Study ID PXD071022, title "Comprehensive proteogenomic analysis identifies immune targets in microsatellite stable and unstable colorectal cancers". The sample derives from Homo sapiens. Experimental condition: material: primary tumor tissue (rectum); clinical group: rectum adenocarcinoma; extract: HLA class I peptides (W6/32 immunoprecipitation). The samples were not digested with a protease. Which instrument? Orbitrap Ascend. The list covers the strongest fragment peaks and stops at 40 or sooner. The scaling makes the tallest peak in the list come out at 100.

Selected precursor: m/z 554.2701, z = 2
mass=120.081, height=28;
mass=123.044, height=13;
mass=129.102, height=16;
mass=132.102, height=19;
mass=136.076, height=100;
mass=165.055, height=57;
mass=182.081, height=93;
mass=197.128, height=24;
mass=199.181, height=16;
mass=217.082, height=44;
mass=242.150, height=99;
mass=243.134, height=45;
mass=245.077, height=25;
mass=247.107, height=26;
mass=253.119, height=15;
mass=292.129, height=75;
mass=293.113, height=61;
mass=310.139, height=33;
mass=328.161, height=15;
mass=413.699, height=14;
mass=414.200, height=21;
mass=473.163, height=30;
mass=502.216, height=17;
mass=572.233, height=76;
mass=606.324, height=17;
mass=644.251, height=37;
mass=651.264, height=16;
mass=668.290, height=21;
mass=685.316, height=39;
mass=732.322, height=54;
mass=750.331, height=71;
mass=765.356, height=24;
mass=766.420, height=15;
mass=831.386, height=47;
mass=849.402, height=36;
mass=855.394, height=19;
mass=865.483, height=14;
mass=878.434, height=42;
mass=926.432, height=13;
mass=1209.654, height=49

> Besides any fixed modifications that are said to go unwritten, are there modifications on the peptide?
None to report.

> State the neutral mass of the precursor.
1106.526 Da, the result of (m/z minus 1.00728) times 2.

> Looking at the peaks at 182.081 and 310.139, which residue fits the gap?
Spacing 128.058 -> glutamine (Q), residue mass 128.059.

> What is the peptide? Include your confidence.
DENNVLIQY
Estimated probability: 0.99

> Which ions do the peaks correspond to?
y(1) at 182.081; y(2) at 310.139; b(2) at 245.077; b(4) at 473.163; b(5) at 572.233; b(6) at 685.316; y(2)-H2O at 292.129; y(2)-NH3 at 293.113; b(6)-NH3 at 668.290; a(2) at 217.082; int(NNV) at 328.161; immonium Y at 136.076